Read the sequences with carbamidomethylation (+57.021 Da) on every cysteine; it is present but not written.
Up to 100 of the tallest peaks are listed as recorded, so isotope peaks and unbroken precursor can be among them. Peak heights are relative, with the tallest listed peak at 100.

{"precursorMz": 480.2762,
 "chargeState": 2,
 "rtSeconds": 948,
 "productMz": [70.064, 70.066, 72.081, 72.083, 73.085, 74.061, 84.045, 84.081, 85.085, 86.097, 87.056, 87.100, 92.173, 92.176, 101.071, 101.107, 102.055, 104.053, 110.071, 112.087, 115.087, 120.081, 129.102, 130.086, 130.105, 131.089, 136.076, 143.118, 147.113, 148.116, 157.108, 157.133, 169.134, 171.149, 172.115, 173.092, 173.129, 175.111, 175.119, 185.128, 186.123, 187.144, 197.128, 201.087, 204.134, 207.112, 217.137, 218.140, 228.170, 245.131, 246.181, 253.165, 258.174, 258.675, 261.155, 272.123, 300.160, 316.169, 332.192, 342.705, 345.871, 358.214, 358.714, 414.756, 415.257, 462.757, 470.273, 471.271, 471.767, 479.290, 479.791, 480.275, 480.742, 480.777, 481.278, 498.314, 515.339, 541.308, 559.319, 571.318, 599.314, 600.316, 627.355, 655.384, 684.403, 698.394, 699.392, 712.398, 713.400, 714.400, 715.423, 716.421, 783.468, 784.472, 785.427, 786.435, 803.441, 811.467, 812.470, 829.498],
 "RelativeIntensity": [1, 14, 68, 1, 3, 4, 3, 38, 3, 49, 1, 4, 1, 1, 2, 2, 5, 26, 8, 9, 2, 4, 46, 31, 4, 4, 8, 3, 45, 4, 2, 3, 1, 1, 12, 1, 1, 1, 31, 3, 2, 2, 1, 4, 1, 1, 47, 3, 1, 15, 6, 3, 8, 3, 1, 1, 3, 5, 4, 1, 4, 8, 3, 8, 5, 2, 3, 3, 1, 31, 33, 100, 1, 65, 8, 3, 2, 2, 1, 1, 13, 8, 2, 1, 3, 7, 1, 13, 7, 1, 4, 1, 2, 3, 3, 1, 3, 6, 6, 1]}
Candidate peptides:
#1 MLAEAIRR: 99%
Modifications: none | Formula: C40H74N14O11S | Mass error: -0.4 ppm | Share of listed intensity explained: 47% | Bonds covered: 5 of 7 | From protein: Ribose-phosphate pyrophosphokinase (prs, B6EHH1) | Species: Aliivibrio salmonicida | Measured neutral mass: 958.538 Da | Residues the ladder does not order: A5-R7
Ion assignments: 480.275 = precursor^2+; 480.777 = precursor^2+ isotope; 86.097 = L/I immonium; 217.137 = a2; 175.119 = y1; 104.053 = M immonium; 245.131 = b2; 112.087 = R-NH3 immonium; 481.278 = precursor^2+ 2nd isotope; 414.756 = y7^2+; 258.174 = y4^2+; 358.214 = y6^2+; 698.394 = y6-NH3; 415.257 = y7^2+ isotope; 316.169 = b3; 102.055 = E immonium; 715.423 = y6; 87.100 = L/I immonium isotope; 84.045 = E-H2O immonium; 470.273 = internal EAIR; 258.675 = y4^2+ isotope; 218.140 = a2 isotope; 358.714 = y6^2+ isotope; 785.427 = b7; 498.314 = y4-NH3; 627.355 = y5-NH3; 515.339 = y4; 157.108 = y1-H2O; 786.435 = b7 isotope; 272.123 = internal AEA; 699.392 = y6-NH3 isotope; 716.421 = y6 isotope; 471.767 = precursor-NH3^2+

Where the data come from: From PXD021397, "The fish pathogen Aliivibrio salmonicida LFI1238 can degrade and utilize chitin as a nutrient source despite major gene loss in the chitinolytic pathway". This sample is of Aliivibrio salmonicida LFI1238 origin. Sample details: strain: LFI1238; medium: minimal medium with 1% beta-chitin as sole carbon source; time: mid-exponential phase. Proteins were cut into peptides with trypsin. Instrument: Q Exactive (fragmentation by HCD).